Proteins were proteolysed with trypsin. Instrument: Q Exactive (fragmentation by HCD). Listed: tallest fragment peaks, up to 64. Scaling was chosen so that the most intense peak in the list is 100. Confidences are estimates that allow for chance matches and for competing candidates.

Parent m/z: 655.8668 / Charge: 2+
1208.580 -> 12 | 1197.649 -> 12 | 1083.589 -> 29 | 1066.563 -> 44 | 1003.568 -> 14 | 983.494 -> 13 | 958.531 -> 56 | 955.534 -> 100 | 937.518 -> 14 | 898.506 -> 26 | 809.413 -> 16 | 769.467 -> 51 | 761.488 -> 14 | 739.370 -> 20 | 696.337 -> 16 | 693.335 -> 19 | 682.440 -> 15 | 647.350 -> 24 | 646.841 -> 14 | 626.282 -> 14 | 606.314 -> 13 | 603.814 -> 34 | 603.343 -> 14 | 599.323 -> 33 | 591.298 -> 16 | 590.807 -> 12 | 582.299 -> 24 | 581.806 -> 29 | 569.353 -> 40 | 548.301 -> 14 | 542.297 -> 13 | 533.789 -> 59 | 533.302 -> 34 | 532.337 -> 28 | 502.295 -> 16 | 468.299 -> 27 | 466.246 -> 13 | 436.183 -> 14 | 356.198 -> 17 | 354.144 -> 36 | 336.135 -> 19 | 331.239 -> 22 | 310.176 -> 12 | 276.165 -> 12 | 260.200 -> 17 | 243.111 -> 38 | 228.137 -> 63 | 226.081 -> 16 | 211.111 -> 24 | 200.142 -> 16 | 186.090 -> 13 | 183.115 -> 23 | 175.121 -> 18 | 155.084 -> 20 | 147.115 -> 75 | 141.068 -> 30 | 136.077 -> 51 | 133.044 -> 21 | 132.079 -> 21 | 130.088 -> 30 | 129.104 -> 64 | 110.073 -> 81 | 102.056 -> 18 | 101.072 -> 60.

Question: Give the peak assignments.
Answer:
imm Q	101.072
imm E	102.056
imm H	110.073
y1-H2O+	129.104
y1-NH3+	130.088
y1+	147.115
int(QG)	186.090
a2+	200.142
b2-NH3+	211.111
b2+	228.137
int(NQ)	243.111
y2+	260.200
y3+	331.239
b3+	356.198
y4+	468.299
y10-NH3++	533.789
y10++	542.297
y5+	569.353
y11-NH3++	590.807
y11++	599.323
p-NH3++	647.350
y6+	682.440
y7+	769.467
y8+	898.506
y9-H2O+	937.518
y9+	955.534
y10-NH3+	1066.563
y10+	1083.589
y11+	1197.649

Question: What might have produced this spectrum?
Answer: INQGESITHALK
Confidence in the match: 0.99
Also possible: n/a

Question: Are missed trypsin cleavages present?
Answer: It has none.